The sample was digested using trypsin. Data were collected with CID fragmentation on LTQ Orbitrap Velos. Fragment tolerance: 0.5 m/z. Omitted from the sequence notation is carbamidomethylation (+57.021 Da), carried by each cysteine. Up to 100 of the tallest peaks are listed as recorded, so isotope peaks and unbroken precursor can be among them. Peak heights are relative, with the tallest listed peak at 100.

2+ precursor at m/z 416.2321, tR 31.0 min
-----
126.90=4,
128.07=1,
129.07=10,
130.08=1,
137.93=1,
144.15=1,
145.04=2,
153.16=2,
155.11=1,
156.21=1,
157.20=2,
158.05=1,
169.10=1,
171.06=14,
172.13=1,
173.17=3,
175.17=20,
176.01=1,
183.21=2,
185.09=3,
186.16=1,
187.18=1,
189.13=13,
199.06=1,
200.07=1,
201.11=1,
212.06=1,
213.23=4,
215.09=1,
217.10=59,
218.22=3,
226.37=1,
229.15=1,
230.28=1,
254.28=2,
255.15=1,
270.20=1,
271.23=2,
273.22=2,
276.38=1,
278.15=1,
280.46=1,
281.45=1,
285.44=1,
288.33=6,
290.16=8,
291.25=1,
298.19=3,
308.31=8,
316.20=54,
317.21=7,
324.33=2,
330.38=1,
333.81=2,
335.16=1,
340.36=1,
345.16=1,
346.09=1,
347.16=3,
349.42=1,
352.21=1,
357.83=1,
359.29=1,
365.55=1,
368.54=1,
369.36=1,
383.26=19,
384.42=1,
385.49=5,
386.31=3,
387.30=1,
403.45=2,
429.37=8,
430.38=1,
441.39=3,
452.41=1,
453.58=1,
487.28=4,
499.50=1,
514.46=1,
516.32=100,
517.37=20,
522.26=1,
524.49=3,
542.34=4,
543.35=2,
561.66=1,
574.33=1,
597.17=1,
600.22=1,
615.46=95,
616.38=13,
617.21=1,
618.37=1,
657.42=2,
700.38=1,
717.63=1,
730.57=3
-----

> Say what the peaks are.
175.17 → y1 +R
290.16 → y2 +D
516.32 → y4 +II
615.46 → y5 +V
308.31 → y5++
730.57 → y6 +D
217.10 → b2 +TD
316.20 → b3 +V
429.37 → b4 +I
542.34 → b5 +I
657.42 → b6 +D
157.20 → y1-H2O
298.19 → b3-H2O
524.49 → b5-H2O
189.13 → a2
288.33 → a3
430.38 → b4 M+1
517.37 → y4 M+1
543.35 → b5 M+1
616.38 → y5 M+1

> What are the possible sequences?
TDVIIDR, very high

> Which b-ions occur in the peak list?
b2, b3, b4, b5 and b6.